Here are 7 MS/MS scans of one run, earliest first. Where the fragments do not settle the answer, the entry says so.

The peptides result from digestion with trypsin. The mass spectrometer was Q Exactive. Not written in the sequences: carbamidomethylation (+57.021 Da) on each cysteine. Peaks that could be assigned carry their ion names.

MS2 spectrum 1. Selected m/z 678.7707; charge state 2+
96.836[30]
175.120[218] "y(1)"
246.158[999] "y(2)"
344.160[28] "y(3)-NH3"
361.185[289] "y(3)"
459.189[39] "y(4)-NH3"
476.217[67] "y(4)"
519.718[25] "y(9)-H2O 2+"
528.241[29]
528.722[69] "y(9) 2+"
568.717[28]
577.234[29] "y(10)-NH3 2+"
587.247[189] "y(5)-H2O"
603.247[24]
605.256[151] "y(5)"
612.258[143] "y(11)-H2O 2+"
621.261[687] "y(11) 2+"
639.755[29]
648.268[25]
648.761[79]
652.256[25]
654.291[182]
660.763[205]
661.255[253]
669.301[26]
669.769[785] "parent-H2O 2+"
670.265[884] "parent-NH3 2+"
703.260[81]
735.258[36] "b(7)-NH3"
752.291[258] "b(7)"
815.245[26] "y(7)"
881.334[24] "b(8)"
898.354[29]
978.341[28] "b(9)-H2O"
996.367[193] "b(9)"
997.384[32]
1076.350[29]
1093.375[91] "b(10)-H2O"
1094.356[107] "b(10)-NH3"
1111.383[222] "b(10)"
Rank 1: DANKIGDEDDAR, carrying a calcium ion in place of two protons (+37.947 Da) at an undetermined site
Est. probability: 90%

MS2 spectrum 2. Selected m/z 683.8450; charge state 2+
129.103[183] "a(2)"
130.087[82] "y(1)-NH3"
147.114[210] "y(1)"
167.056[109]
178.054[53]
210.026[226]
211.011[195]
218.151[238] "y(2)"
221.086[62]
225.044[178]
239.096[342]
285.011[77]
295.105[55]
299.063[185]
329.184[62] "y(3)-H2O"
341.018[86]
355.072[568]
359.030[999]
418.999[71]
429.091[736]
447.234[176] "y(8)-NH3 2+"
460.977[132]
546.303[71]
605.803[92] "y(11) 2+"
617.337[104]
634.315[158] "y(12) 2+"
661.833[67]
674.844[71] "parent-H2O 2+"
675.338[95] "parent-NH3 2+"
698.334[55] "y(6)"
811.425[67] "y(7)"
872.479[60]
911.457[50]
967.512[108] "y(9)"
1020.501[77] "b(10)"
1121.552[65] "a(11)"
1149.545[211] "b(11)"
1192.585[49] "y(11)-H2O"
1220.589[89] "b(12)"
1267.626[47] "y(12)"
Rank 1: VGNEGVITVEEAK and a sodium ion in place of a proton (+21.982 Da), position not fixed by the fragments
Est. probability: 90%

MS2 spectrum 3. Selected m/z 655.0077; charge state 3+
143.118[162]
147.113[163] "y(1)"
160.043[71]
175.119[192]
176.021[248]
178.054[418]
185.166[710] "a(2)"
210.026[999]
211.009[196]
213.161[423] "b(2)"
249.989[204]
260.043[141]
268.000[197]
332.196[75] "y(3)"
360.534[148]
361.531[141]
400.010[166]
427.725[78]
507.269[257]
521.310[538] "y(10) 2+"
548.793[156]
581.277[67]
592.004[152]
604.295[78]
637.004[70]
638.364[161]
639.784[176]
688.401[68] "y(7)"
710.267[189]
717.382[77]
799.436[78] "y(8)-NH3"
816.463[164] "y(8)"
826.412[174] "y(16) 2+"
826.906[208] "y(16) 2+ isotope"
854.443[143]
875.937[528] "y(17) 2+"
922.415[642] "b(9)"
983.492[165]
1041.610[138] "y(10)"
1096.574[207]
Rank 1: LVVGDDVSDPKQGISVANK with a sodium ion in place of a proton (+21.982 Da) (unlocalised)
Est. probability: 40%

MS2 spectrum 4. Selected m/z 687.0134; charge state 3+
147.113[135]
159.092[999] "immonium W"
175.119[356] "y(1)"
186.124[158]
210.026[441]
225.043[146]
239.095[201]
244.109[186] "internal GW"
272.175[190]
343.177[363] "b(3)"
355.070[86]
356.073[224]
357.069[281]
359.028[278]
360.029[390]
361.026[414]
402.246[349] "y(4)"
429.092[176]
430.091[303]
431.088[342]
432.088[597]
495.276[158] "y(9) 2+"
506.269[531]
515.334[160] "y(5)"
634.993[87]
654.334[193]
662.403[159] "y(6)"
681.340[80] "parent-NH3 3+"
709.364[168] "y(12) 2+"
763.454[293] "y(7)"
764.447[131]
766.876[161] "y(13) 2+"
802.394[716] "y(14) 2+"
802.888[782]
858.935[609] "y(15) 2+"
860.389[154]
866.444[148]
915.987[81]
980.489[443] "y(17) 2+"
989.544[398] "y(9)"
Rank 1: VGWIADYKDPETFLGVAR plus a sodium ion in place of a proton (+21.982 Da), site not determined
Est. probability: 90%

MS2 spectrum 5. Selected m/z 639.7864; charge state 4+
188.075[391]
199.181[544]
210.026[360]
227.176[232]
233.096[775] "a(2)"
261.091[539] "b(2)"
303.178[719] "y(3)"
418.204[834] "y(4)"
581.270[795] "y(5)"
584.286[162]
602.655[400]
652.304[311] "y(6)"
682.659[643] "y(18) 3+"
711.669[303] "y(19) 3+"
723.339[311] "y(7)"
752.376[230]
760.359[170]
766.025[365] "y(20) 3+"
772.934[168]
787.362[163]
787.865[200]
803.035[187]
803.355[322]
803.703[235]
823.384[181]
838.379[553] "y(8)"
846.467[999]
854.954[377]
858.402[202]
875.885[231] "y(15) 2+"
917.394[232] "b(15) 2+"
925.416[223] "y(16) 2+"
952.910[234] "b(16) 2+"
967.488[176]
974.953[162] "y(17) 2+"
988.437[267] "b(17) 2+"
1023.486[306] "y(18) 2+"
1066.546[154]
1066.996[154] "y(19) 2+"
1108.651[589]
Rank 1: MEYSPVVFEKLEEVDAAYDAGR plus a calcium ion in place of two protons (+37.947 Da), site not determined
Est. probability: 90%

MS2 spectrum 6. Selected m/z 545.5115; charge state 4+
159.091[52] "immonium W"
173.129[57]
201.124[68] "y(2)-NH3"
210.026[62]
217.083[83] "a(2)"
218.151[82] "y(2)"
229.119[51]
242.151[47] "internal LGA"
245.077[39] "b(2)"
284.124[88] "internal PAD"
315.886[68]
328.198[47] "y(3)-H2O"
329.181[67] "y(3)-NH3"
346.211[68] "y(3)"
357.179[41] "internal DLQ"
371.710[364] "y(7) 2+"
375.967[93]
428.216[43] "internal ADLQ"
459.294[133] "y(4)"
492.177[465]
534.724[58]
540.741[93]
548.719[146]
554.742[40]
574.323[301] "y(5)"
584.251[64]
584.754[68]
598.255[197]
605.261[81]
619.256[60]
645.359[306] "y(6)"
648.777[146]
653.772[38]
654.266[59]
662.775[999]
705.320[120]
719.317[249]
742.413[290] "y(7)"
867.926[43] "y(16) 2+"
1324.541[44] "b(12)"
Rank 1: DESLGAAWDIVEIPADLQAK and a calcium ion in place of two protons (+37.947 Da), position not fixed by the fragments
Est. probability: 40%

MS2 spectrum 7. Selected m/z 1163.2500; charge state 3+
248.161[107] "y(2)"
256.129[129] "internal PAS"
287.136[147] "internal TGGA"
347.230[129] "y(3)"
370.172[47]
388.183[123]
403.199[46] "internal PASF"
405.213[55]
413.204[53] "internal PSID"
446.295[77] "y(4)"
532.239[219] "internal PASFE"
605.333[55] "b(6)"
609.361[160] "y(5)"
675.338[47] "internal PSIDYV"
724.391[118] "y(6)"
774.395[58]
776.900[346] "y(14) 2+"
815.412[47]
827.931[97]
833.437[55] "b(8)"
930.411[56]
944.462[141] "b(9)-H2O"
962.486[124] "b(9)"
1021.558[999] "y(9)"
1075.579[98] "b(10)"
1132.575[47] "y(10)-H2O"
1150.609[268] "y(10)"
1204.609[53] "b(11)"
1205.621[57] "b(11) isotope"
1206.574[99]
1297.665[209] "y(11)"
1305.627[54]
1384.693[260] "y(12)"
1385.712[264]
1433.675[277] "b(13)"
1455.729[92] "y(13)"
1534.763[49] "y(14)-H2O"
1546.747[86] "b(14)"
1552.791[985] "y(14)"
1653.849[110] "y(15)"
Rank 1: LAVGYTLDELENDITGGATPASFEPSIDYVVTK isolated at M+2
Est. probability: 99%
PTMs: none; Intensity explained: 86%